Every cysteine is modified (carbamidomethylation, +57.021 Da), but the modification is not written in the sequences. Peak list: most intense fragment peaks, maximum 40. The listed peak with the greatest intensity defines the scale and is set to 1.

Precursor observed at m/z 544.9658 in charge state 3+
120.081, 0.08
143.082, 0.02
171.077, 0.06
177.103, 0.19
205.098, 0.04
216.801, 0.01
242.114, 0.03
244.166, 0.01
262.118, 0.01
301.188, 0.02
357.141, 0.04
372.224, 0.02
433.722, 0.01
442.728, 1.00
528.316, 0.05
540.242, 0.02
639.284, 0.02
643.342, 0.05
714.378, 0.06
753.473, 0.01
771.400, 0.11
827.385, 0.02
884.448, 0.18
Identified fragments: 753.473: y7, 639.284: b6
Proposed peptide: NTHTGQIQGSLIHVK [toss-up]

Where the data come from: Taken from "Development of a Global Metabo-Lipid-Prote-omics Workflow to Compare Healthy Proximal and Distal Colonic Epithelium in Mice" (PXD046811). Sample organism: Mus musculus. Experimental condition: genotype: wild type; health: healthy. Enzyme: trypsin. For these measurements the instrument was Q Exactive HF-X and fragmentation was done by HCD.